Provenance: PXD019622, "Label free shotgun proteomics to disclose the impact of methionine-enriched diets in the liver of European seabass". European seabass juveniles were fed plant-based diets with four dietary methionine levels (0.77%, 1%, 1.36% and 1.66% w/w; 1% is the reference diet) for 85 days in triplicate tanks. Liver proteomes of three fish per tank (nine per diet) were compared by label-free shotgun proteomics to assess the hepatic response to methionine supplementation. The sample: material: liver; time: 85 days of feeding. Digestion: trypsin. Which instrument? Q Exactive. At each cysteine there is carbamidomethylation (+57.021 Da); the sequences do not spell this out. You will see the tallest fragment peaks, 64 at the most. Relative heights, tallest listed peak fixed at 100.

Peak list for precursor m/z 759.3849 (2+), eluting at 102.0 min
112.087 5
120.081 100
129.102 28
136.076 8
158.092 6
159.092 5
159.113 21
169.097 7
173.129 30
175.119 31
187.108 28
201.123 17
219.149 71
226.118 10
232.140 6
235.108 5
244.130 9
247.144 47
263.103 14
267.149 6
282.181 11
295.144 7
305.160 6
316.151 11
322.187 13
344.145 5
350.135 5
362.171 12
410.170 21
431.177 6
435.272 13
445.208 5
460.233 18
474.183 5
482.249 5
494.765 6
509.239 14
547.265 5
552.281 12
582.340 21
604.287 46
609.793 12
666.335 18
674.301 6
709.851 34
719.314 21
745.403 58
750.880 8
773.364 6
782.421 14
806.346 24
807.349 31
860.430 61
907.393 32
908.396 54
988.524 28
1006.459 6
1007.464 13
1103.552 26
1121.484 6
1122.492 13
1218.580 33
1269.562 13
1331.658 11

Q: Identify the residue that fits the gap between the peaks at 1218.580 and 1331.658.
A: Between the peaks lies a gap of 113.078, matching leucine or isoleucine (L/I), for which the residue mass is 113.084.

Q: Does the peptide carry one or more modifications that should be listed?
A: No, none.

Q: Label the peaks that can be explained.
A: 175.119 = y1+ +R; 322.187 = y2+ +F; 435.272 = y3+ +L; 582.340 = y4+ +F; 745.403 = y5+ +Y; 860.430 = y6+ +D; 988.524 = y7+ +K; 494.765 = y7++; 1103.552 = y8+ +D; 552.281 = y8++; 1218.580 = y9+ +D; 609.793 = y9++; 1331.658 = y10+ +L; 666.335 = y10++; 709.851 = y11++ +S; 187.108 = b2+ +VS; 773.364 = b7+; 158.092 = y1-NH3+; 305.160 = y2-NH3+; 169.097 = b2-H2O+; 282.181 = b3-H2O+; 159.113 = a2+; 173.129 = internal-SL-CO; 201.123 = internal-SL; 244.130 = internal-DK; 316.151 = internal-SLD; 344.145 = internal-LDD; 431.177 = internal-SLDD; 474.183 = internal-DDKD; 112.087 = Imm-R-NH3; 120.081 = Imm-F; 136.076 = Imm-Y

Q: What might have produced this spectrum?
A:
1) VSLDDKDYFLFR - very high

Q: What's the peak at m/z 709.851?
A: The signal at m/z 709.851 corresponds to y11++, namely the last 11 residues (SLDDKDYFLFR), charge 2+.

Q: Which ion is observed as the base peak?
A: Peak m/z 120.081 -> Imm-F: the immonium ion of phenylalanine.